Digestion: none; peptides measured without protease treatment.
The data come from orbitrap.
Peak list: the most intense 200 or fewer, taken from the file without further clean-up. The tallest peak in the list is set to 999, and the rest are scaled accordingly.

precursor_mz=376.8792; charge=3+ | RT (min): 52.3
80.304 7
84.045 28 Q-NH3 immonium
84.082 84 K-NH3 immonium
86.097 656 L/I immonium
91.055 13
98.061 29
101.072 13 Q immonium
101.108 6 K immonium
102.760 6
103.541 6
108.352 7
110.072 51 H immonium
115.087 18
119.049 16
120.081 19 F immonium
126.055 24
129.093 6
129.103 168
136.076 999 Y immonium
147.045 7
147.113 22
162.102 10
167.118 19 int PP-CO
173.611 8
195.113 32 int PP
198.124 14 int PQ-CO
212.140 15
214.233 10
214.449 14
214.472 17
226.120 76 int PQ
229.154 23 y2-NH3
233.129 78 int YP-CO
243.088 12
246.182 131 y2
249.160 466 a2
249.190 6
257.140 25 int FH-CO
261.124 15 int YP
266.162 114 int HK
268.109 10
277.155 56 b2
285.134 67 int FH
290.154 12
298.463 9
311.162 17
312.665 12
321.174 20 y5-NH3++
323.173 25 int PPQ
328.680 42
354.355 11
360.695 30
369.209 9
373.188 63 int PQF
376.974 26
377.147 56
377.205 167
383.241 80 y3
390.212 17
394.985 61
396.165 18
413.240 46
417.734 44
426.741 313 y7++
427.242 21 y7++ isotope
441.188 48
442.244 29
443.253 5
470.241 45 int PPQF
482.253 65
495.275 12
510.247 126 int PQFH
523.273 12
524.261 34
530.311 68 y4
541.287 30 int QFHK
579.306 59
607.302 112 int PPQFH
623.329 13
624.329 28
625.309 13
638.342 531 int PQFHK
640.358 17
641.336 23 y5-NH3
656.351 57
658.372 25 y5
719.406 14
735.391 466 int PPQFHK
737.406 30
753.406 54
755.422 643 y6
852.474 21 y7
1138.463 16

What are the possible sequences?
1) IYPPQFHKV | firm

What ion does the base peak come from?
The peak at m/z 136.076 comes from Y immonium, that is, the immonium ion of tyrosine.

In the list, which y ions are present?
y2, y3, y4, y5, y6 and y7.

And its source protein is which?
Ankyrin repeat and SOCS box protein 4 (ASB4, Q9Y574), residues 319 to 327.

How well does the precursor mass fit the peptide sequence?
The m/z should be 376.8782 in theory, so the error is +2.7 ppm.